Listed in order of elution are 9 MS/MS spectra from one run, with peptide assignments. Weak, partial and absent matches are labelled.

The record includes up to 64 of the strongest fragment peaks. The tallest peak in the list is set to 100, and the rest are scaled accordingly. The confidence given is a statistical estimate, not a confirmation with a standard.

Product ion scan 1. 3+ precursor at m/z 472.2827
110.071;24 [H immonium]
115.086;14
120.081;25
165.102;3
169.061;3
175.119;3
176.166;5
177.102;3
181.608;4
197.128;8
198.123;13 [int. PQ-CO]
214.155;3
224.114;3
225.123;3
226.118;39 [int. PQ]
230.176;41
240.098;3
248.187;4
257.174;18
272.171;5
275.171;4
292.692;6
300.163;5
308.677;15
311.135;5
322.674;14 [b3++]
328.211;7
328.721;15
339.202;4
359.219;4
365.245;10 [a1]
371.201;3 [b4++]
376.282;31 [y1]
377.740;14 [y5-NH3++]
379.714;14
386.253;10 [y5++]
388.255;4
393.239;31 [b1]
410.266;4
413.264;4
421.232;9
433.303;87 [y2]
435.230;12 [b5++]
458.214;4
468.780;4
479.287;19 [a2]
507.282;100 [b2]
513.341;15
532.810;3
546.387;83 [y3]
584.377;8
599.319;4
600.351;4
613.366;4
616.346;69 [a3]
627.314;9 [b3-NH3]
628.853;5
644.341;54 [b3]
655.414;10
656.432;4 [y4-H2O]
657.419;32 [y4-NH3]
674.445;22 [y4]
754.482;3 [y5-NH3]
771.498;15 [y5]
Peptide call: (+229.16)-YNHPQLGK(+229.16) [0.99]
PTMs: a TMT 6/10/11-plex tag on the N-terminus and a TMT 6/10/11-plex tag on K8
Mass error: +9.1 ppm
Share of listed intensity explained: 69%
Specificity: one end was not made by the enzyme

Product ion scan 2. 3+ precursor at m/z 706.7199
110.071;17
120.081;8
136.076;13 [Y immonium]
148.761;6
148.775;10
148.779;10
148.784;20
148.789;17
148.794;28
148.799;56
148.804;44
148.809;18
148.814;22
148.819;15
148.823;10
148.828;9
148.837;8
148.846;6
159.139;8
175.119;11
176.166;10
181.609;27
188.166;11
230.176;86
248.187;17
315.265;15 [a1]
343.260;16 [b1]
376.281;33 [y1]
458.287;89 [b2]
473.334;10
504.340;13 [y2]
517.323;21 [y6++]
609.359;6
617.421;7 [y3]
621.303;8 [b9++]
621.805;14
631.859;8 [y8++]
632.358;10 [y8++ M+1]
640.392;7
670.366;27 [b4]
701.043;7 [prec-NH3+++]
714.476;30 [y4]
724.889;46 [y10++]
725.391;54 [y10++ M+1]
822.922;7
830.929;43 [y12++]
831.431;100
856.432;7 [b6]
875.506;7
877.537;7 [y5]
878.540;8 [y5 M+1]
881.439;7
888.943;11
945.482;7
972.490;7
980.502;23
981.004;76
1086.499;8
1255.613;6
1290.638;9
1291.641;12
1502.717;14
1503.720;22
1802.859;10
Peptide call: (+229.16)-IDPN(+0.98)GENDRYPLQK(+229.16) [0.99]
PTMs: a TMT 6/10/11-plex tag on the N-terminus, deamidation on N4 and a TMT 6/10/11-plex tag on K14
Mass error: +10.4 ppm
Share of listed intensity explained: 36%

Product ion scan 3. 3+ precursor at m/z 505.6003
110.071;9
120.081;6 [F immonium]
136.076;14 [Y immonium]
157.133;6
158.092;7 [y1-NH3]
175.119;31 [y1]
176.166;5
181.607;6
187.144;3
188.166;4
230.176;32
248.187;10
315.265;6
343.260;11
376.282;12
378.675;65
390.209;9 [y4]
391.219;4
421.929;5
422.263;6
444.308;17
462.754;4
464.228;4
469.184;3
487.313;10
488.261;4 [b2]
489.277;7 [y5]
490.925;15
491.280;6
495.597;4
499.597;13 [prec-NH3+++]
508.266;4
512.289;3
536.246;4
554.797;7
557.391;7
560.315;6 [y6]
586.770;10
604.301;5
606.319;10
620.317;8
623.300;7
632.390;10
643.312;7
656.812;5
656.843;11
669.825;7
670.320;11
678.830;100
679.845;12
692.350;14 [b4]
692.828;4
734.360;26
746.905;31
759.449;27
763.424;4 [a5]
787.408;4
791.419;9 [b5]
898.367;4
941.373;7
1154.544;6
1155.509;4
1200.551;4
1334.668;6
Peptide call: (+229.16)-EEFGVYAVASGR via the M+1 peak [0.99]
PTMs: a TMT 6/10/11-plex tag on the N-terminus
Share of listed intensity explained: 17%

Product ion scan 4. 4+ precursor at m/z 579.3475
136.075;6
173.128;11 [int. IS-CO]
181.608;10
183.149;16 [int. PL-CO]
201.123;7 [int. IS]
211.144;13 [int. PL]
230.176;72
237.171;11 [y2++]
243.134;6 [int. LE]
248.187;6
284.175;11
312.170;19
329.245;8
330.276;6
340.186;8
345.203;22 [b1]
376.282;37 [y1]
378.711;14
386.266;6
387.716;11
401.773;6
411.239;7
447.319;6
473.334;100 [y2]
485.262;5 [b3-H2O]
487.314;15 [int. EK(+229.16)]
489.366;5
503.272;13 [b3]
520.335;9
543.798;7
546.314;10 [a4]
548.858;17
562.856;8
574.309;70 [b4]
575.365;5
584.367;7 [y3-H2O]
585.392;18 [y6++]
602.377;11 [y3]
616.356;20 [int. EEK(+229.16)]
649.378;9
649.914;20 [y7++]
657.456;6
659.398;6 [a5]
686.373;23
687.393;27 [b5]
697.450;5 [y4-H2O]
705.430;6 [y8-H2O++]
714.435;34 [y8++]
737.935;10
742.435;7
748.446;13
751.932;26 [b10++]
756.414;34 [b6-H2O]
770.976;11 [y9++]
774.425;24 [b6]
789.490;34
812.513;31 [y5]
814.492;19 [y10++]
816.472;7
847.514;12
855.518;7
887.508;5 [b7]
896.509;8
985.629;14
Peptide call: (+229.16)-N(+0.98)GTAISLEEK(+229.16)PLEPK(+229.16) [0.99]
PTMs: a TMT 6/10/11-plex tag on the N-terminus, deamidation on N1, a TMT 6/10/11-plex tag on K10 and a TMT 6/10/11-plex tag on K15
Mass error: +9.0 ppm
Share of listed intensity explained: 62%

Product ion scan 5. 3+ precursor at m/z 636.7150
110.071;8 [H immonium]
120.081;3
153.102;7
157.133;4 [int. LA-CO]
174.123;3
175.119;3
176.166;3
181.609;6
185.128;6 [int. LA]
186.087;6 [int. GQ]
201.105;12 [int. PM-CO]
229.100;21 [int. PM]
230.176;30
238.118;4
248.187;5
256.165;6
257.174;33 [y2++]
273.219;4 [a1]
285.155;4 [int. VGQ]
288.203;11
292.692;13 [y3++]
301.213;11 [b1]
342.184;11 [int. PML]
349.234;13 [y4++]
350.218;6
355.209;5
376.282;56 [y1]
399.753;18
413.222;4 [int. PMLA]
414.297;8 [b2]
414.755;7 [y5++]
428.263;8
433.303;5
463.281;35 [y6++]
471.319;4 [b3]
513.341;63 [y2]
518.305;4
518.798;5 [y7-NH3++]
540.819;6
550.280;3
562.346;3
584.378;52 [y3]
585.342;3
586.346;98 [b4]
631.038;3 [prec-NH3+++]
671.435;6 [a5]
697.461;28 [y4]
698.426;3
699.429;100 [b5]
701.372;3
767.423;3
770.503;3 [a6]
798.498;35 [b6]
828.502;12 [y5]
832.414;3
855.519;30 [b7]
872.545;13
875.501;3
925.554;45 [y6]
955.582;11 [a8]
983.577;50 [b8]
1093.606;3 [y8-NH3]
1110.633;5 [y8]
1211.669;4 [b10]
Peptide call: (+229.16)-AIGDIVGQPMLAHK(+229.16) [0.99]
PTMs: a TMT 6/10/11-plex tag on the N-terminus and a TMT 6/10/11-plex tag on K14
Mass error: +8.6 ppm
Share of listed intensity explained: 83%
Specificity: one end was not made by the enzyme

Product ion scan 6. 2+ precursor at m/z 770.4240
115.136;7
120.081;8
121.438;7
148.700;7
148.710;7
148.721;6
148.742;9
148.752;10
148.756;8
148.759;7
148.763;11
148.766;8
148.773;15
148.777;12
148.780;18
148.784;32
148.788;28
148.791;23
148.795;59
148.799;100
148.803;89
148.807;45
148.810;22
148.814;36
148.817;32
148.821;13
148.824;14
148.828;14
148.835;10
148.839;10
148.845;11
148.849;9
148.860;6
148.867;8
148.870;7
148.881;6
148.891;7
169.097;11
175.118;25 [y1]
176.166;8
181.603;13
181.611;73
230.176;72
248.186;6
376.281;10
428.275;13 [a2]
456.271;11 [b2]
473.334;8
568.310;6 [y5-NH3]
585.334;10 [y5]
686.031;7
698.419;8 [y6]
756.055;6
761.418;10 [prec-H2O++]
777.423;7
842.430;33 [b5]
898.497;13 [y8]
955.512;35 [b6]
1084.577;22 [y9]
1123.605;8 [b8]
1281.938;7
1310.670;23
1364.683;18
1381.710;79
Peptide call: (+229.16)-PEWEALPAIER [0.99]
PTMs: a TMT 6/10/11-plex tag on the N-terminus
Mass error: +2.5 ppm
Share of listed intensity explained: 15%
Specificity: one end was not made by the enzyme

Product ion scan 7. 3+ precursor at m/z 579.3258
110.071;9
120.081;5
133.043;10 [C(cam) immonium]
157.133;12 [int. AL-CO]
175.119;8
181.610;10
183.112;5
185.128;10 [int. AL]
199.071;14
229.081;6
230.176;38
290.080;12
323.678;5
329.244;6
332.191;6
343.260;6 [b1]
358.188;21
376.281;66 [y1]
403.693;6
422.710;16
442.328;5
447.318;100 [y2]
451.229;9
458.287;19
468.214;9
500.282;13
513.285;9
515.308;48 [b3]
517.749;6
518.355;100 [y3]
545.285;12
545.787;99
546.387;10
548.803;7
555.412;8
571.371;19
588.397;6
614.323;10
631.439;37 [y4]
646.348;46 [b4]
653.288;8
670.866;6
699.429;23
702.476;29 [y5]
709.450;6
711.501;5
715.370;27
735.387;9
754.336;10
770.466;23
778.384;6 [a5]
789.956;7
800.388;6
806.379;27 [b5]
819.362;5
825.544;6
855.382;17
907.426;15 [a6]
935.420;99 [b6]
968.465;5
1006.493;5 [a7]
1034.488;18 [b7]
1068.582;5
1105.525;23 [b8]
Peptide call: (+229.16)-IGDMC(+57.02)EVALAAK(+229.16) [0.99]
PTMs: a TMT 6/10/11-plex tag on the N-terminus, carbamidomethylation on C5 and a TMT 6/10/11-plex tag on K12
Mass error: +8.1 ppm
Share of listed intensity explained: 53%
Specificity: one end was not made by the enzyme

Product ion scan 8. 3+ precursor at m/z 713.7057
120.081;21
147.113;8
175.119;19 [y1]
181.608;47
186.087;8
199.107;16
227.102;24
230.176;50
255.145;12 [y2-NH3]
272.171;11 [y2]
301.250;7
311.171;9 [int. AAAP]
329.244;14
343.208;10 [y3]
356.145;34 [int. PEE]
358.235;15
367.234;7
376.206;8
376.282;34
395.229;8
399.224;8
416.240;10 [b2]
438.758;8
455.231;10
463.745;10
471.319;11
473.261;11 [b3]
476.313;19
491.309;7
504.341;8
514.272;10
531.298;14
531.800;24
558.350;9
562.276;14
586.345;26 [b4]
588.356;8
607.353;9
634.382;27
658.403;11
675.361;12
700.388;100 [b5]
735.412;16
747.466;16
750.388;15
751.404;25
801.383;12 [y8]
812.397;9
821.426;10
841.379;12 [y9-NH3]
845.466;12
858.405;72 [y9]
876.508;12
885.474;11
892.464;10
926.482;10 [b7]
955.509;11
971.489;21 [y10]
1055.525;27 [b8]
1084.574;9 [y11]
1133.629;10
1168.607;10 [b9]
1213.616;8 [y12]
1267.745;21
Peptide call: (+229.16)-ADGINPEELLGNSS(+27.99)AAAPR [0.45]; alternatively (+229.16)-ADGINPEELLGNS(+27.99)SAAAPR [0.45]; alternatively another sequence or form [0.10]

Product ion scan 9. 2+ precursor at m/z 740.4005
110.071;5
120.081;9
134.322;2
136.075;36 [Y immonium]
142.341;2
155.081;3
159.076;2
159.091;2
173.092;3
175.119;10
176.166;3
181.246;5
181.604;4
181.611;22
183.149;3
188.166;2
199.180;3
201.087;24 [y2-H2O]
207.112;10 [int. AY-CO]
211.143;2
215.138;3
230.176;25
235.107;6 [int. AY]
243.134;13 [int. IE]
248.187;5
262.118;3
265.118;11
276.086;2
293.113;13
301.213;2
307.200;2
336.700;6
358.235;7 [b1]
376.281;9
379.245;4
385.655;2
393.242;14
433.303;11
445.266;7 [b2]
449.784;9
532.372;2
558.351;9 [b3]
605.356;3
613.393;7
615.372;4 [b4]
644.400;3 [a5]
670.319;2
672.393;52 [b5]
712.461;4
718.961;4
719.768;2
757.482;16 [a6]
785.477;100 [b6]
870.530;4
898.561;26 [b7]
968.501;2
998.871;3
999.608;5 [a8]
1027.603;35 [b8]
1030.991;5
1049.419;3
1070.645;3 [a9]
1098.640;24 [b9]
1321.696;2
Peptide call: (+229.16)-QSLGGLIEAYEA [0.99]
PTMs: a TMT 6/10/11-plex tag on the N-terminus
Mass error: +3.0 ppm
Share of listed intensity explained: 61%
Specificity: one end was not made by the enzyme

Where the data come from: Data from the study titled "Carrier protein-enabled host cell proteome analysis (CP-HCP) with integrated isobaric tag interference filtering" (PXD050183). Derived from Escherichia coli. Sample details: strain: DH5-alpha; material: cell lysate digest; medium: LB broth. Peptides were generated by digestion with trypsin. How were the spectra acquired? On Orbitrap Fusion, using HCD.